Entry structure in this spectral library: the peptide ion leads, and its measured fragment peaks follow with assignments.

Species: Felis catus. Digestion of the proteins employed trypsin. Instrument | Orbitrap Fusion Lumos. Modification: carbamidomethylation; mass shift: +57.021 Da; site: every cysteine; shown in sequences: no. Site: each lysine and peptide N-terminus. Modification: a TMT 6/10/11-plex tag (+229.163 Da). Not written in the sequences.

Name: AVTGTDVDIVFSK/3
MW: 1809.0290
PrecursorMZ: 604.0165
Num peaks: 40
101.071 113
110.071 205
120.080 264 F immonium
136.075 146
175.118 118
201.123 121 int. VT
215.102 92 int. DV
230.169 759 whole tag
278.686 84
313.197 93
327.722 264
343.254 87
376.275 925 y(1)
400.274 182 b(2)
444.301 194
447.312 217
463.307 451 y(2)
464.270 100
471.312 110
473.327 166 a(3)
489.358 168
491.267 132
501.322 109 b(3)
542.346 122
557.385 702
586.380 98
610.375 812 y(3)
625.386 794
659.393 90 b(5)
705.396 127
709.442 336 y(4)
739.527 135
767.520 767
774.417 360 b(6)
840.473 190
871.504 131
880.603 97
913.494 100
988.511 999 b(8)
1101.596 97 b(9)
Probability correct: 99%

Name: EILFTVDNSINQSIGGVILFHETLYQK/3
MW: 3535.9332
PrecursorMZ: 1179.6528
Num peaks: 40
110.071 110 H immonium
123.020 105
142.199 124
164.516 104
178.237 999
202.018 125
230.169 536 whole tag
274.501 125
286.381 123
312.129 198
359.212 260 b(1)
376.275 537 y(1)
420.175 135
444.301 199 a(2)
451.936 140
472.296 568 b(2)
497.624 157
504.332 253 y(2)
523.137 129
576.355 185
585.379 597 b(3)
667.185 145
667.396 212 y(3)
732.446 425 b(4)
780.479 158 y(4)
787.438 195
833.494 384 b(5)
874.084 148
881.527 373 y(5)
914.545 217 b(6)-H2O
932.560 198 b(6)
1010.569 321 y(6)
1014.572 285
1047.586 360 b(7)
1093.287 139
1144.674 170
1147.623 367 y(7)
1204.543 177
1248.661 232 b(9)
1344.785 169
Probability correct: 99%